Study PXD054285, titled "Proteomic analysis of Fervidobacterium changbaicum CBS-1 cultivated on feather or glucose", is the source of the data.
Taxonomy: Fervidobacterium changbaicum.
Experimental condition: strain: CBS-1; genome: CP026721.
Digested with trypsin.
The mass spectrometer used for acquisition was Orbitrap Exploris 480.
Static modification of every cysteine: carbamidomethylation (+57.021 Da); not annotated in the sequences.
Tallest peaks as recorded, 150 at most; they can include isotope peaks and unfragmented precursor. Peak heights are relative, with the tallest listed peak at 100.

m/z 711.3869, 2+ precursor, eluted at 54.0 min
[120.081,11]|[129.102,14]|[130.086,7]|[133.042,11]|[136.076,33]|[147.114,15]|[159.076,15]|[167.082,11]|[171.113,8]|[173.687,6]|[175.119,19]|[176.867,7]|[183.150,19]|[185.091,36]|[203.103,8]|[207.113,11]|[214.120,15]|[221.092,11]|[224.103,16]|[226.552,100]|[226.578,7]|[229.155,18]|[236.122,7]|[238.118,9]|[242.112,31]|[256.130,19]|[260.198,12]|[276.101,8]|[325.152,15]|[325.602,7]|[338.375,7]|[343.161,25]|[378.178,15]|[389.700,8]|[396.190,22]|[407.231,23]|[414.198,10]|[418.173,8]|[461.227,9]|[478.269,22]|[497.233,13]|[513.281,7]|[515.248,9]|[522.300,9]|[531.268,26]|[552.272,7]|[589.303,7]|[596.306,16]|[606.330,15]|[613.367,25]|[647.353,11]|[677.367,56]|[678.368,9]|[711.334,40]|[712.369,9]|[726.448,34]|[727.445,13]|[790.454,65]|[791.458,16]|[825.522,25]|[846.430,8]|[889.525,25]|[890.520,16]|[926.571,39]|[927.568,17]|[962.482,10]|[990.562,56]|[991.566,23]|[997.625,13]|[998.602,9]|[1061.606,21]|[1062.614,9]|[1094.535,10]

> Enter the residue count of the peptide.
14 residues.

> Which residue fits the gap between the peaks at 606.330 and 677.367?
The gap equals 71.037 and corresponds to alanine (A), which has a residue mass of 71.037.

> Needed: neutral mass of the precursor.
The calculation (m/z − 1.00728) × 2 returns 1420.759 Da.

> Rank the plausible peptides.
* GTTTATVLAQAM(ox)IK (confidence 0.99)

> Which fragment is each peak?
y1 147.114; y2 260.198; y3 407.231; y4 478.269; y5 606.330; y6 677.367; y7 790.454; y8 889.525; y9 990.562; y10 1061.606; b2 159.076; y1-H2O 129.102; y1-NH3 130.086; y5-NH3 589.303; y6-CH4SO 613.367; y7-CH4SO 726.448; y8-CH4SO 825.522; y9-CH4SO 926.571; y10-H2O++ 522.300; b3-H2O 242.112; b4-H2O 343.161; b5-H2O 414.198; b6-H2O 515.248; y6 isotope 678.368; y7 isotope 791.458; y9-CH4SO isotope 927.568; y9 isotope 991.566; y10 isotope 1062.614

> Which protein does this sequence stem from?
Chaperonin GroEL (groL, A0ABX5QTC8), residues 87 to 100.

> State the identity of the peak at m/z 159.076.
Assignment for m/z 159.076: b2, i.e. the first 2 residues (GT), charge 1+.

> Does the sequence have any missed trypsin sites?
No missed sites.